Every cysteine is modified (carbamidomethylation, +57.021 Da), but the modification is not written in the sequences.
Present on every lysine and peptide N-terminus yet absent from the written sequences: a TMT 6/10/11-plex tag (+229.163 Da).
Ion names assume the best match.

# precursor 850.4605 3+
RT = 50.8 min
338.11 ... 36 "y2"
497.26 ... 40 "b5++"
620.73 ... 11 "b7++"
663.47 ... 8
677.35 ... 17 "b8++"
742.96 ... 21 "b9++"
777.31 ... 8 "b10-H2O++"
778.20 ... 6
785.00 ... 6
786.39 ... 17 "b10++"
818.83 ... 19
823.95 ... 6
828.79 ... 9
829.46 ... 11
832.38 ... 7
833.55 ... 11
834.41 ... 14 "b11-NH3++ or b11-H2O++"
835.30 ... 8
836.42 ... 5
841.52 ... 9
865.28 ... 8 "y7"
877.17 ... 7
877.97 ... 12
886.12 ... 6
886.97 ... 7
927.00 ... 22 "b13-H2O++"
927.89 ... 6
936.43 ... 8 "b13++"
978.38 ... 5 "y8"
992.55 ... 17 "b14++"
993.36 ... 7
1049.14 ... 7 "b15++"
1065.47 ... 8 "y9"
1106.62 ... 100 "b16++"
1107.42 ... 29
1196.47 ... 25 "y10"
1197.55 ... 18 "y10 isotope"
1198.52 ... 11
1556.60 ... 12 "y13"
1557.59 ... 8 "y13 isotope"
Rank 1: SGKFDCSIMSLSVLLDYR
P(correct): 99%
Alternatives: nothing close
Modifications: only the fixed ones | Bond coverage: 10 of 17

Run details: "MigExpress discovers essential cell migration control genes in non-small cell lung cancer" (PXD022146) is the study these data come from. Source species: Homo sapiens. The sample: material: cultured cells (cell lysate); medium: RPMI with 10% FBS. Protease: trypsin. Acquisition details: instrument Orbitrap Fusion Lumos, fragmentation CID. The fragment scans are low resolution (about ±0.5 m/z).